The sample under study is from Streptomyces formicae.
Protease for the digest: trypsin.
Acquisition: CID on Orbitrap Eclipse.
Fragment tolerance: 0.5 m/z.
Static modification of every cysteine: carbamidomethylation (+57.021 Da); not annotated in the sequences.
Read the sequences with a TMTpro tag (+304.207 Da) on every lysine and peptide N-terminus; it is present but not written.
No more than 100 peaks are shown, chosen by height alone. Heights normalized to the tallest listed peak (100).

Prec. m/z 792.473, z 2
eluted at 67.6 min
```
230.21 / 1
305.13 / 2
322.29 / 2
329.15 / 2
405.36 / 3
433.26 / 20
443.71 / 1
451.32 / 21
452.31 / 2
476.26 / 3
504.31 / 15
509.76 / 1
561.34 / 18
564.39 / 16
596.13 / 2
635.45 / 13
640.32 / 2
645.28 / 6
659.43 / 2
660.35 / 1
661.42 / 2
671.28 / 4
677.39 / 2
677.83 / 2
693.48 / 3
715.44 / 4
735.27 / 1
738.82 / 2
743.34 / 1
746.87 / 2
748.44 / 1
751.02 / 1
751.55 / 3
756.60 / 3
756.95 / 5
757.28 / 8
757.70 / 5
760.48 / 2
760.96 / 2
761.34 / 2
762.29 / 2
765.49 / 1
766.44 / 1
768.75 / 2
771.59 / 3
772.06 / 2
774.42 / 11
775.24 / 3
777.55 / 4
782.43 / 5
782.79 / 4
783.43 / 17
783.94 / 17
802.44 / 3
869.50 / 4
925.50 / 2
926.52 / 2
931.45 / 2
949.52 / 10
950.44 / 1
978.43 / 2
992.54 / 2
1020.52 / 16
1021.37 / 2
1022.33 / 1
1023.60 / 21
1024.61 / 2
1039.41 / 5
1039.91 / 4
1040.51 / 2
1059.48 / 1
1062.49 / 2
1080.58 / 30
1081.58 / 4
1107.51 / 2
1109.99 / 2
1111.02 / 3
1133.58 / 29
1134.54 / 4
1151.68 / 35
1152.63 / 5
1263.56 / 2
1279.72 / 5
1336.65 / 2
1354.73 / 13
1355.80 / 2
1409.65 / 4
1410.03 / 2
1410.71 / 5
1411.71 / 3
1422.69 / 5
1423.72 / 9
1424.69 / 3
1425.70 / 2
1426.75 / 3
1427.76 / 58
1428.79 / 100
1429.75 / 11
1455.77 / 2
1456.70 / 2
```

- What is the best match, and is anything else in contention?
  QAGPGSFALK (near certain, 99%)

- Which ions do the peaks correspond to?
  y9	1151.68
y8	1080.58
b9	1133.58
y1	451.32
y7	1023.60
b1	433.26
b3	561.34
p-H2O 2+	783.43
b8	1020.52
y2	564.39
b2	504.31
y3	635.45
a6	774.42
b7	949.52
y9 M+1	1152.63
y4	782.43
y8 M+1	1081.58
y5	869.50
b5	715.44
b6	802.44
a1	405.36
a2	476.26
a8	992.54
y7 M+1	1024.61
b4-H2O	640.32
y1 M+1	452.31
b8 M+1	1021.37
b7 M+1	950.44